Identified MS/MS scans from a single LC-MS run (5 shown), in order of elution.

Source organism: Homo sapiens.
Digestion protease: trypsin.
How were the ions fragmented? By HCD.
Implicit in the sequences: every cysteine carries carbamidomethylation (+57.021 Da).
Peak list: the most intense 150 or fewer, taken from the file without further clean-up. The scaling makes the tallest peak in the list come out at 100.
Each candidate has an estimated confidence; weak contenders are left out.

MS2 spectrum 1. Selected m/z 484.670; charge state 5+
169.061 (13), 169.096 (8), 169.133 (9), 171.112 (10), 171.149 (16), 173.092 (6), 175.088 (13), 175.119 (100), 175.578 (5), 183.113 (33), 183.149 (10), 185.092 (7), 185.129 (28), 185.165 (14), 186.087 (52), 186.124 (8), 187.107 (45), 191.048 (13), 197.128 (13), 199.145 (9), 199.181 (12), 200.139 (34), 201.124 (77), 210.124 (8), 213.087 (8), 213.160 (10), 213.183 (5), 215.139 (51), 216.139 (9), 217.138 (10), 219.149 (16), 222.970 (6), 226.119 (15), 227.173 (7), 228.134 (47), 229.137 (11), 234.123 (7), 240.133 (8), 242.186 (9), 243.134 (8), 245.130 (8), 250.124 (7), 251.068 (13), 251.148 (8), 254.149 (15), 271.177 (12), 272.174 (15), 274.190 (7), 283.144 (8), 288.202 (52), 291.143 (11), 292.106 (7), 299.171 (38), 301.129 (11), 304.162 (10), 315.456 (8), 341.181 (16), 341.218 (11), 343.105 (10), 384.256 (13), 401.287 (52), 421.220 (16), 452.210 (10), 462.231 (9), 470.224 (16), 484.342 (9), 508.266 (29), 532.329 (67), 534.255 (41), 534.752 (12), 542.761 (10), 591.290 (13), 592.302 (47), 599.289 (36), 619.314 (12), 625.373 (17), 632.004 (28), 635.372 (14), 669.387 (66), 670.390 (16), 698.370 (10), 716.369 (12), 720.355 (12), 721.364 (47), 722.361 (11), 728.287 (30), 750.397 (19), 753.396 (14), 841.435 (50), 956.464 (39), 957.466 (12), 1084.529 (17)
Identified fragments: 175.12 -> y_1; 532.33 -> y_4; 669.39 -> y_5; 288.20 -> y_2; 401.29 -> y_3; 841.44 -> y_7; 592.30 -> y_10++; 534.26 -> y_9-NH3++; 956.46 -> y_8; 299.17 -> b_3; 632.00 -> y_16+++; 185.13 -> b_2; 1084.53 -> y_9; 421.22 -> y_7++; 341.18 -> internal KPD; 670.39 -> y_5 isotope; 470.22 -> y_8-NH3++; 384.26 -> y_3-NH3; 957.47 -> y_8 isotope; 271.18 -> a_3; 534.75 -> y_9-NH3++ isotope; 341.22 -> internal NLL; 542.76 -> y_9++
Candidate sequences:
  IANLLKPDKEIVQDGDHMIIR selected as M+1 (90%)
Chemical formula: C106H180N30O32S
Intensity explained: 41%
Protein match: Retinol-binding protein 1 (RBP1, P09455)

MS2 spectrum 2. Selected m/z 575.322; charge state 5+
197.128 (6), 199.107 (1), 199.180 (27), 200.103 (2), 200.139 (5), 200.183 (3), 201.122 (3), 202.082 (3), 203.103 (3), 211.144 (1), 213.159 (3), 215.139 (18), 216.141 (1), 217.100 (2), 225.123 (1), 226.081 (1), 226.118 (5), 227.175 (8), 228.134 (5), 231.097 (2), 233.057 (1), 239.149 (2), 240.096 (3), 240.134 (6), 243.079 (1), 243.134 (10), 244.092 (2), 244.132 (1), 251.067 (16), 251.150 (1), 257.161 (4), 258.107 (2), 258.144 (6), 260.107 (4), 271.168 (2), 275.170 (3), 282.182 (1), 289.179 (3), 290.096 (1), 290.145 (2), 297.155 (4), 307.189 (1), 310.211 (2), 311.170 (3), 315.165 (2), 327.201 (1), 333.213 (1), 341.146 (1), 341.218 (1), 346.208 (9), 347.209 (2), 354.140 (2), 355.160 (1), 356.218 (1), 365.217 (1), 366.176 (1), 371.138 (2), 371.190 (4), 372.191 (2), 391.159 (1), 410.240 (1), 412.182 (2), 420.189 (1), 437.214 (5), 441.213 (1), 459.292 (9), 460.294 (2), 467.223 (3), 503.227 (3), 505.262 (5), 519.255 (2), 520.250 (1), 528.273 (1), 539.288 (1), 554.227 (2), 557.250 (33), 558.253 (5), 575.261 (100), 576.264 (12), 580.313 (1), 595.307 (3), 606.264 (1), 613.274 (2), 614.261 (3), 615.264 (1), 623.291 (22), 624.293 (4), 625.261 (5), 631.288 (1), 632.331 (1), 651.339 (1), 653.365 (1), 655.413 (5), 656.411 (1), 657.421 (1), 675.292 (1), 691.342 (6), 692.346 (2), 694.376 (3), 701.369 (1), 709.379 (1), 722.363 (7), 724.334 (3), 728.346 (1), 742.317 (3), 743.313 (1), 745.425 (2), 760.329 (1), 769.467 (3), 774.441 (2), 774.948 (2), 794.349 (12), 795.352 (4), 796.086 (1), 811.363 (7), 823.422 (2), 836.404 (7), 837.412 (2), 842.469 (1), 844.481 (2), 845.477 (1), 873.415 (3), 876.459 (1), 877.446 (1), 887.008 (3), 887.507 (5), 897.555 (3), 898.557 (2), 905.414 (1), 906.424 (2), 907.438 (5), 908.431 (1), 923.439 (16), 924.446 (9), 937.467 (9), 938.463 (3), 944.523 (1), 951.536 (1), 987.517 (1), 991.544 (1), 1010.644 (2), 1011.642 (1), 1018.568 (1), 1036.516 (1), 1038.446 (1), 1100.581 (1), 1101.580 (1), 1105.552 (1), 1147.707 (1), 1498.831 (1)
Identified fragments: 199.18 -> a_2; 459.29 -> y_4; 346.21 -> y_3; 227.18 -> b_2; 258.14 -> y_2-NH3; 655.41 -> y_6; 887.51 -> y_16++ isotope; 257.16 -> y_2-H2O; 200.18 -> a_2 isotope; 897.56 -> y_8; 769.47 -> y_7; 887.01 -> y_16++; 275.17 -> y_2; 774.44 -> y_14++; 774.95 -> y_14++ isotope; 1010.64 -> y_9; 347.21 -> y_3 isotope; 271.17 -> y_5-NH3++; 898.56 -> y_8 isotope; 460.29 -> y_4 isotope; 656.41 -> y_6 isotope; 1100.58 -> b_19-NH3++; 657.42 -> y_6 2nd isotope; 1147.71 -> y_10; 944.52 -> y_17++; 1011.64 -> y_9 isotope
Candidate sequences:
  LILEQMQKDPQALSEHLKNPVIAQK selected as M+1 (90%)
Chemical formula: C127H215N35O38S
Intensity explained: 18%
Protein match: Stress-induced-phosphoprotein 1 (STIP1, P31948)

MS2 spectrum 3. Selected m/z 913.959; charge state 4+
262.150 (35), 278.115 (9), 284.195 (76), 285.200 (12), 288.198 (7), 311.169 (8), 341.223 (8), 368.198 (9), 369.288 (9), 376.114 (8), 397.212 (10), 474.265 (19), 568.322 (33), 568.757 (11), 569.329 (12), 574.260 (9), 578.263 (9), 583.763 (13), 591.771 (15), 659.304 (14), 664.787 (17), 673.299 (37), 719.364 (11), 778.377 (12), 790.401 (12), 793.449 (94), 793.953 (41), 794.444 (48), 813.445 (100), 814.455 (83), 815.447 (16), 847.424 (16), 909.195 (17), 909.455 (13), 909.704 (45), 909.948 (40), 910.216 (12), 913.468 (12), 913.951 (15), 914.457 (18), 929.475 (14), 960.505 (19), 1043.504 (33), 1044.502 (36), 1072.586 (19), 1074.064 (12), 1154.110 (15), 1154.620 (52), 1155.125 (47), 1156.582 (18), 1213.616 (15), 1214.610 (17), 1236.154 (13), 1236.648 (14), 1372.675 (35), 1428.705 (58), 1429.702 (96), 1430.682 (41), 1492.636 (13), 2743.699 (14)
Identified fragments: 793.45 -> y_14++; 284.20 -> internal ILG; 1154.62 -> y_20++ isotope; 1155.13 -> y_20++ 2nd isotope; 909.70 -> precursor-NH3++++ isotope; 793.95 -> y_14++ isotope; 909.95 -> precursor-NH3++++ 2nd isotope; 673.30 -> b_12++; 262.15 -> y_2; 1072.59 -> y_19++; 960.51 -> y_9; 909.20 -> precursor-H2O++++; 664.79 -> b_12-NH3++; 847.42 -> y_8; 591.77 -> b_11++; 1154.11 -> y_20++; 909.46 -> precursor-NH3++++; 790.40 -> y_7; 285.20 -> internal ILG isotope; 719.36 -> y_6
Candidate sequences:
  QGPGPSRDYSHYYTTIQDLRDKILGATIENSR selected as M+1 (90%)
Chemical formula: C158H247N47O53
Intensity explained: 40%
Protein match: Keratin, type I cytoskeletal 19 (KRT19, P08727)

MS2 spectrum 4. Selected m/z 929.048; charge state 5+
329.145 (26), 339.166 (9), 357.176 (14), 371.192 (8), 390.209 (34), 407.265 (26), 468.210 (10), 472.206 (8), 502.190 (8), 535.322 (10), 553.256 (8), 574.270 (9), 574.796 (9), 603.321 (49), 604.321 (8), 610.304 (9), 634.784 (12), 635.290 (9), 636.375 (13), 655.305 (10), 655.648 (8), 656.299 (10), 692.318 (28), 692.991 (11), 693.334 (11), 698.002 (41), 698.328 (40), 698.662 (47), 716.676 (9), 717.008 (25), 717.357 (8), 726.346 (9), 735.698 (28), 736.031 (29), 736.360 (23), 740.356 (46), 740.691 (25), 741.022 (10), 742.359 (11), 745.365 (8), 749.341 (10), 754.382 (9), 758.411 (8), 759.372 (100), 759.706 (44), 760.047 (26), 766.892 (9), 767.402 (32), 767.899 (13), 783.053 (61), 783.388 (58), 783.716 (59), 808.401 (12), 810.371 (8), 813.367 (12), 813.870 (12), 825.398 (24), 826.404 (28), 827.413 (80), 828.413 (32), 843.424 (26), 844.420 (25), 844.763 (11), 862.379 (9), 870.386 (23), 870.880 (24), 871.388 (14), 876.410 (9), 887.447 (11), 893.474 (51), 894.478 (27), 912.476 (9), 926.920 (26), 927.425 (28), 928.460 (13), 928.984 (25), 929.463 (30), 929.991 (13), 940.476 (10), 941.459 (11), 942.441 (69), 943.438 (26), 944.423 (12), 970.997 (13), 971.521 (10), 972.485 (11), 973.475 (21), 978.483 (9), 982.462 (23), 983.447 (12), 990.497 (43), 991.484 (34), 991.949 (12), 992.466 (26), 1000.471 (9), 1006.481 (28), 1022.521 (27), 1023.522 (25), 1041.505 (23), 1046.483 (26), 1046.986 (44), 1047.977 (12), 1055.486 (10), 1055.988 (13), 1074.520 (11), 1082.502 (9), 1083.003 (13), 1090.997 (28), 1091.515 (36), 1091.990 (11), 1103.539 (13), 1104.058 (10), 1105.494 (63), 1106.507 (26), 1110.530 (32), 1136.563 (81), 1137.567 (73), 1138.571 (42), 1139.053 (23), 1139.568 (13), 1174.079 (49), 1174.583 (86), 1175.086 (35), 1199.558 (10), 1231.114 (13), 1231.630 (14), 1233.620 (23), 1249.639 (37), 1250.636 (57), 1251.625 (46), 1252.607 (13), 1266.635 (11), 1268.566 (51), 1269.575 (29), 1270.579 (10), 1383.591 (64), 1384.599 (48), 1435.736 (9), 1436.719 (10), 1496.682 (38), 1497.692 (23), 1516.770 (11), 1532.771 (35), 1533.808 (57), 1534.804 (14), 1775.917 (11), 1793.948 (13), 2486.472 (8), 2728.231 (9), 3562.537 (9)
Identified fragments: 1174.58 -> b_21++; 827.41 -> y_7; 942.44 -> y_8; 1383.59 -> y_11; 1105.49 -> y_9; 1268.57 -> y_10; 603.32 -> y_5; 1384.60 -> y_11 isotope; 1046.99 -> b_18++; 1496.68 -> y_12; 1175.09 -> b_21++ isotope; 390.21 -> y_3; 828.41 -> y_7 isotope; 1110.53 -> b_10-H2O; 1269.58 -> y_10 isotope; 1091.00 -> y_18++; 927.43 -> y_15++ isotope; 926.92 -> y_15++; 1046.48 -> y_17-H2O++; 329.15 -> internal AQE; 1106.51 -> y_9 isotope; 943.44 -> y_8 isotope; 870.88 -> y_14++ isotope; 1139.05 -> b_20++; 1497.69 -> y_12 isotope; 870.39 -> y_14++; 982.46 -> b_17++; 973.48 -> b_17-H2O++; 871.39 -> y_14++ 2nd isotope; 357.18 -> internal ELN; 1083.00 -> y_18-NH3++ isotope; 1103.54 -> b_19++; 1231.11 -> b_22++; 1055.99 -> y_17++ isotope; 634.78 -> y_10++; 944.42 -> b_8; 813.87 -> y_13++ isotope; 813.37 -> y_13++; 887.45 -> b_24+++; 742.36 -> b_6; 1266.64 -> b_23++; 655.31 -> b_17+++; 1270.58 -> y_10 2nd isotope; 1199.56 -> b_11; 1055.49 -> y_17++; 339.17 -> internal ELN-H2O; 1082.50 -> y_18-NH3++; 635.29 -> y_10++ isotope; 553.26 -> y_9++; 472.21 -> internal NELD; 371.19 -> internal QEL; 810.37 -> y_7-NH3; 604.32 -> y_5 isotope
Candidate sequences:
  KHEAFESDLAAHQDRVEQ(deam)IAAIAQELNELDYYDSHNVNTR (90%)
  KHEAFESDLAAHQ(deam)DRVEQIAAIAQELNELDYYDSHNVNTR (5%)
Localization is not certain.
Chemical formula: C199H302N58O71
Intensity explained: 37%
Protein match: Alpha-actinin-4 (ACTN4, O43707)

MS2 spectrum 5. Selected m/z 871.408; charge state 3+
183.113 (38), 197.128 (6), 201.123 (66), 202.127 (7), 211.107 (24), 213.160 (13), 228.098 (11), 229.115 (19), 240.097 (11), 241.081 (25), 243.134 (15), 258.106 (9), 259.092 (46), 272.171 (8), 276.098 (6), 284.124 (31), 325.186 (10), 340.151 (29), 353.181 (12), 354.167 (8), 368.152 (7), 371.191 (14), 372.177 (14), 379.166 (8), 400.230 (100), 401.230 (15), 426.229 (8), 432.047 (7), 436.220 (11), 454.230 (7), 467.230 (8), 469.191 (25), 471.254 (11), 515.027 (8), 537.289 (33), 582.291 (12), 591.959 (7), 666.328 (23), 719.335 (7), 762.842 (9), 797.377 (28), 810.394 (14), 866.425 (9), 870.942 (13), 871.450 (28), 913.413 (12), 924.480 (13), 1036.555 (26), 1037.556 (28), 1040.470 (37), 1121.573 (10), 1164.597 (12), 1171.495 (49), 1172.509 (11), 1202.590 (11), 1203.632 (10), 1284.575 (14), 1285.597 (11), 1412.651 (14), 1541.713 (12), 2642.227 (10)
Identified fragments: 400.23 -> y_3; 201.12 -> a_2; 1171.50 -> y_9; 259.09 -> internal EE; 1040.47 -> y_8; 537.29 -> y_4; 340.15 -> b_3-H2O; 797.38 -> y_6; 241.08 -> internal EE-H2O; 469.19 -> b_4-H2O; 211.11 -> b_2-H2O; 666.33 -> y_5; 229.12 -> b_2; 401.23 -> y_3 isotope; 243.13 -> internal EL; 372.18 -> internal EEL; 1412.65 -> y_11; 1284.58 -> y_10; 371.19 -> internal LEQ; 353.18 -> internal LEQ-H2O; 1172.51 -> y_9 isotope; 240.10 -> internal EQ-H2O; 471.25 -> internal QLTQ; 258.11 -> internal EQ; 354.17 -> internal EEL-H2O; 202.13 -> a_2 isotope
Candidate sequences:
  EVEELEQLTQQLMQDMEHPQR selected as M+1 (85%)
Chemical formula: C108H175N31O40S2
Intensity explained: 60%
Protein match: Zyxin (ZYX, Q15942)